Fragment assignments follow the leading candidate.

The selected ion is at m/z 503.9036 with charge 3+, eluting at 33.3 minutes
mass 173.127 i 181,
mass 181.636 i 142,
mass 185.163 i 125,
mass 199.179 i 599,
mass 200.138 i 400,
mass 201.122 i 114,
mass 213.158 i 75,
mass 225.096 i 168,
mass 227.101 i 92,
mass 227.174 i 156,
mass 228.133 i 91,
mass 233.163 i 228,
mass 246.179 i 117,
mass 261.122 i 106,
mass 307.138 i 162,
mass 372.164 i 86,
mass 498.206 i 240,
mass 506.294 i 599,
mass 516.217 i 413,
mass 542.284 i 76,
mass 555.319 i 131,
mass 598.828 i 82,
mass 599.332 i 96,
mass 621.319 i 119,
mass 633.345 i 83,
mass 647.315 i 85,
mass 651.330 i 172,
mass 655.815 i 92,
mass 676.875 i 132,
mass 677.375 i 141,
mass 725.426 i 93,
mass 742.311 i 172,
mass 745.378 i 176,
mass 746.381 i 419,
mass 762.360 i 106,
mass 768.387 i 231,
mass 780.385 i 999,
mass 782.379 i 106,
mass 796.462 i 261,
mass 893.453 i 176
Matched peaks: 225.096 [b2], 246.179 [y2], 307.138 [b6^2], 372.164 [b3], 498.206 [b5-H2O], 506.294 [y4], 516.217 [b5], 621.319 [y5], 742.311 [b7], 768.387 [y6]
Ranked matches:
1. SHFGSPEFDPYVK - 99%
Chemical formula: C71H96N16O21 | Share of listed intensity explained: 29% | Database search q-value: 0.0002 | Protein match: Ectonucleotide pyrophosphatase/phosphodiesterase 1 (NPP1, P25353) | Residues: 146-158 | Organism: Saccharomyces cerevisiae | Specificity: one end was not made by the enzyme | Stretches of unproven order: S1-H2, G4-S5, P10-Y11, V12-K13

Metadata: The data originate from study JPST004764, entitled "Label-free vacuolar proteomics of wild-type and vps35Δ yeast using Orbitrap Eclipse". Organism: Saccharomyces cerevisiae. Experimental condition: strain: BY4741; material: isolated vacuoles; genotype: vps35 deletion; time: stationary phase. Proteolysis: trypsin. MS/MS on Orbitrap Eclipse, fragmentation by HCD.